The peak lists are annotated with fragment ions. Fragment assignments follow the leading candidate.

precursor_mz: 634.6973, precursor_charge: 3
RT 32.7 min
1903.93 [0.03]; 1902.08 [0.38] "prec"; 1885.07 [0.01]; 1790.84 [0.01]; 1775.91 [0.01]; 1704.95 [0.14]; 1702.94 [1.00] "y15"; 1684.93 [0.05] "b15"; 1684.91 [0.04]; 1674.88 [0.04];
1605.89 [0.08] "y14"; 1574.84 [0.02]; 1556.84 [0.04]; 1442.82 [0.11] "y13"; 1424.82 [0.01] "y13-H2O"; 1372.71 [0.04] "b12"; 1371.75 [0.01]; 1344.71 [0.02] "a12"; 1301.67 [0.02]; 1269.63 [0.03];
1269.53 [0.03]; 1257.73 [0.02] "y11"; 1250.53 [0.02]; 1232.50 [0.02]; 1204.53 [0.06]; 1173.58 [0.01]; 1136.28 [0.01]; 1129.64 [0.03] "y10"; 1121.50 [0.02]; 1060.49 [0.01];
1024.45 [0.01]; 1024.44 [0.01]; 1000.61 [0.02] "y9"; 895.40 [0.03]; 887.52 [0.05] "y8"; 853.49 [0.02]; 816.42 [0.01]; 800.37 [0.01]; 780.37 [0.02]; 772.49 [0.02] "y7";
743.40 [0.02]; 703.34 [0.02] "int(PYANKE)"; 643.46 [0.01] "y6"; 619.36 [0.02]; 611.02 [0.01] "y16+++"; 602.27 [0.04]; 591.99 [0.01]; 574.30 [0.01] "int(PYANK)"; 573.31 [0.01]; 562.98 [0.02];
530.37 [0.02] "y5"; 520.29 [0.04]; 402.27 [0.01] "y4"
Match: AKPYANKEIDELKALAK
How sure: 99%
Modifications: none | Formula: C86H144N22O26 | Monoisotopic mass: 1901.0622 Da | Explained intensity: 68%

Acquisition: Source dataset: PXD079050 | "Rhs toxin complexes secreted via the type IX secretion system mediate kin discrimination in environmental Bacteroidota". Species of origin: Chryseobacterium nematophagum. For digestion, trypsin was used. The instrument used was timsTOF HT.